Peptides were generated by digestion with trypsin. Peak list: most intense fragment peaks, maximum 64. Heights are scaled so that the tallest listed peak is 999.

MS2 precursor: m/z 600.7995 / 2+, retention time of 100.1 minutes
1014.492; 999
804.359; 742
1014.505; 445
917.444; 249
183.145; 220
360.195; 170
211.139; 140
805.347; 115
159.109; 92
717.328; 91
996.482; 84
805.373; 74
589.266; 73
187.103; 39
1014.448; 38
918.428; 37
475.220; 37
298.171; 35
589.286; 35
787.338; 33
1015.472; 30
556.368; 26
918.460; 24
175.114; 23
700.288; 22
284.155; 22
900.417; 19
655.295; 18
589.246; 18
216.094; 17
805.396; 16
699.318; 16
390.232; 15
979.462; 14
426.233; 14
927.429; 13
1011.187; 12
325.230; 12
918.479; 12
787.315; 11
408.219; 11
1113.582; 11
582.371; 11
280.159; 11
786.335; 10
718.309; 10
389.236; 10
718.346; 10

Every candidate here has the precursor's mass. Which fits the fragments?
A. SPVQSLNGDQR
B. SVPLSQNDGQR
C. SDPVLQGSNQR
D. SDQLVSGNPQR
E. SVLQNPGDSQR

B, which is SVPLSQNDGQR.

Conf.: 0.99
Peak annotations: 1014.492 -> y9, 804.359 -> y7, 917.444 -> y8, 360.195 -> y3, 717.328 -> y6, 996.482 -> y9-H2O, 589.266 -> y5, 475.220 -> y4, 787.338 -> y7-NH3, 700.288 -> y6-NH3, 284.155 -> b3, 900.417 -> y8-NH3, 699.318 -> y6-H2O, 426.233 -> internal PLSQ, 1113.582 -> y10, 786.335 -> y7-H2O